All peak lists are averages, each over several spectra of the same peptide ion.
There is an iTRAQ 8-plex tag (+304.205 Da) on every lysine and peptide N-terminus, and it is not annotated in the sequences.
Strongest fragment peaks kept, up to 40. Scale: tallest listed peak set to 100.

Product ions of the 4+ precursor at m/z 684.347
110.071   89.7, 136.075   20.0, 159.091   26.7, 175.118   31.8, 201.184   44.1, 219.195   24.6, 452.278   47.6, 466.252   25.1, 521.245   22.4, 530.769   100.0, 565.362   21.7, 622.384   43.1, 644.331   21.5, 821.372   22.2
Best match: FLGHN(deam)GEINTIQGNLNWMQSR 90%
Theoretical neutral mass: 2733.3600 Da
Taxon: Arabidopsis thaliana
Fragment assignments:
ion	m/z
y1	175.118
y4	521.245
y6	821.372
b1	452.278
b2	565.362
b3	622.384
b6++	466.252
b7++	530.769
b9++	644.331
imm(H)	110.071
imm(W)	159.091

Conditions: The sample material stems from Arabidopsis thaliana. Peptide fragmentation: HCD.